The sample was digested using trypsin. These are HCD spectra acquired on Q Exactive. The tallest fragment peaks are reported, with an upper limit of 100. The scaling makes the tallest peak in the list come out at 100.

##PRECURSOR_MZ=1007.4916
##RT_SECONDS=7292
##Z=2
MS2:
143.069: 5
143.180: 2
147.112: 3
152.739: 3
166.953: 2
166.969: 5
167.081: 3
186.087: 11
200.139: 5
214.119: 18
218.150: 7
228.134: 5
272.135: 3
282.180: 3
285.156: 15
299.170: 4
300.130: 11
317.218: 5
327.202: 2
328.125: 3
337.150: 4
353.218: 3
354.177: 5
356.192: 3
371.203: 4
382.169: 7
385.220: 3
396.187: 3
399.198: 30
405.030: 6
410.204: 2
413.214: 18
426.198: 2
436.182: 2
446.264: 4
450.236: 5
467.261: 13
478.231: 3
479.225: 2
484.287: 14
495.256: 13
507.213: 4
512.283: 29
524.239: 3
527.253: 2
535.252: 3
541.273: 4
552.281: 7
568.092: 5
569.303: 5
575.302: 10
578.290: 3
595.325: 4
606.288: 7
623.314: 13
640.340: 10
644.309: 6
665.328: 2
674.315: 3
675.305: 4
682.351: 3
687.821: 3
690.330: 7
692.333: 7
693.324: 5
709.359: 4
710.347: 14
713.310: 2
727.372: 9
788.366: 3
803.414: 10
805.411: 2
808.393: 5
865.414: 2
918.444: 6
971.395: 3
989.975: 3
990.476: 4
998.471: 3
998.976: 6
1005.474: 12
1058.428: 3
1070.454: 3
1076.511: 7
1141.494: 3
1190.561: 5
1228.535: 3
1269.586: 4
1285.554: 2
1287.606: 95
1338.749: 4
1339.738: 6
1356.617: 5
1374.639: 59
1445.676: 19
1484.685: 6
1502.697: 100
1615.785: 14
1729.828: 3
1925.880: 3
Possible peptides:
- VNANIGASPNASDLDEEVAK | very strong, 99%
Theoretical neutral mass: 2012.9651 Da
Bond coverage: 18 of 19
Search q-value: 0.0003
Peak annotations: y15 at 1502.70, y12 at 1287.61, y13 at 1374.64, b4 at 399.20, b5 at 512.28, y14 at 1445.68, b2 at 214.12, int(NANI) at 413.21, b3 at 285.16, a5 at 484.29, b8-NH3 at 710.35, y16 at 1615.79, b7-NH3 at 623.31, b5-NH3 at 495.26, y9 at 1005.47, int(NA) at 186.09, int(NAN) at 300.13, y7 at 803.41, b7 at 640.34, y5 at 575.30, b8 at 727.37, y10 at 1076.51, b6-NH3 at 552.28, y2 at 218.15, y6 at 690.33, b4-NH3 at 382.17, y8 at 918.44, y12^2 at 644.31, precursor-NH3^2 at 998.98, y15-H2O at 1484.69, y2-H2O at 200.14, y11 at 1190.56, int(NI) at 228.13, y16^2 at 808.39, y13-H2O at 1356.62, y3 at 317.22, b6 at 569.30, y4 at 446.26, int(ANI) at 299.17, b8-H2O at 709.36, y12-H2O at 1269.59, a4 at 371.20, y17 at 1729.83, int(ANIG) at 356.19, y13^2 at 687.82, y1 at 147.11, y17^2 at 865.41